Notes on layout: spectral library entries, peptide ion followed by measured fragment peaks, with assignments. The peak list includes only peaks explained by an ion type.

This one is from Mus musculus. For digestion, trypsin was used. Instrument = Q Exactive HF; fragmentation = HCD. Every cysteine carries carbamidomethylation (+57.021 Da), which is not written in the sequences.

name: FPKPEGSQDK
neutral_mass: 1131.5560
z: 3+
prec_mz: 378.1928
mz: [147.113,199.108,217.134,226.155,227.103,245.129,262.140,284.125,329.170,372.188,373.172,380.678,388.146,390.199,444.725,477.232,484.249,493.252,499.215,516.242,534.252,614.242,645.286,663.296,742.340,760.348]
I: [56,29,22,306,33,15,33,14,49,24,25,118,18,21,87,39,14,60,32,13,158,105,24,69,94,999]
ann: ["y1","int PE-CO","a2","int PK","int PE","b2","y2","int PEG","y9^3+","b7^2+","y3-NH3","y7^2+","int GSQD","y3","y8^2+","y4","y9-H2O^2+","y9^2+","int PEGSQ","y5-H2O","y5","int PEGSQD","y6-H2O","y6","y7-H2O","y7"]
Confidence: very high

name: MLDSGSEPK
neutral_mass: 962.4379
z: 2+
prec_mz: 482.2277
mz: [147.113,217.137,226.155,244.166,245.132,355.198,360.158,517.261,604.295,701.309,719.321,832.404]
I: [171,999,105,769,147,61,48,75,260,66,818,252]
ann: ["y1","a2","y2-H2O","y2","b2","y3-H2O","b3","y5","y6","y7-H2O","y7","y8"]
Confidence: very high

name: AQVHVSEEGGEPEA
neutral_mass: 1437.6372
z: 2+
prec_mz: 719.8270
mz: [199.108,200.102,201.087,219.098,227.103,298.140,316.151,436.230,507.303,535.299,733.365,751.372,880.415,937.433,994.459,1095.505,1105.489,1123.502]
I: [183,37,124,74,581,93,999,200,63,254,59,48,62,52,172,123,45,636]
ann: ["int EP-CO","b2","y2-H2O","y2","int EP","y3-H2O","y3","b4","a5","b5","b7-H2O","b7","b8","b9","b10","a11","b11-H2O","b11"]
Confidence: very high